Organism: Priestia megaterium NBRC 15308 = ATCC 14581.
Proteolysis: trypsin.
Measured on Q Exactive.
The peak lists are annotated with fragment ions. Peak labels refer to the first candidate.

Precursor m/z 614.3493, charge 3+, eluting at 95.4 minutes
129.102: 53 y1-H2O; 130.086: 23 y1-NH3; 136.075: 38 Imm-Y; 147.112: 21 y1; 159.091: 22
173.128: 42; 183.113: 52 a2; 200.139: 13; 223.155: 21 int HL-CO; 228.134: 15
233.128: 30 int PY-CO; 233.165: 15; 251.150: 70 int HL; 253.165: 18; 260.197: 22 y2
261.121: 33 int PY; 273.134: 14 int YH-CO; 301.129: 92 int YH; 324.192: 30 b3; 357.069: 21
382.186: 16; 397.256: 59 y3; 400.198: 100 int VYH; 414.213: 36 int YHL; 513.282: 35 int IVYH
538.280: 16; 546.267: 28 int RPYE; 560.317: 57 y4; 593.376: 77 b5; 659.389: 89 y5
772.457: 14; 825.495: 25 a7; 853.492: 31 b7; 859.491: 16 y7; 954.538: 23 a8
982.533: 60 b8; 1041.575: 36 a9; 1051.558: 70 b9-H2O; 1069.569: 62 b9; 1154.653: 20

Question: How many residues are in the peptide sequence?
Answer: 15 amino acid residues.

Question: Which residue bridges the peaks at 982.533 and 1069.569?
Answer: The residue matching the gap of 87.036 is serine (S), residue mass 87.032.

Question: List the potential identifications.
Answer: [Gln->pyro-Glu]-QVLLRPYESIVYHLK [0.99]

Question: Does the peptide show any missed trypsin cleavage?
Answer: No site was missed.

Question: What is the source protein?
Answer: Alpha,alpha-phosphotrehalase (treC, A0A0B6ACR6), residues 546 to 560.

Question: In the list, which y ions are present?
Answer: y1, y2, y3, y4, y5 and y7.

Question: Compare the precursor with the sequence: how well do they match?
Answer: Theory gives m/z 614.3488; the error is then +0.7 ppm.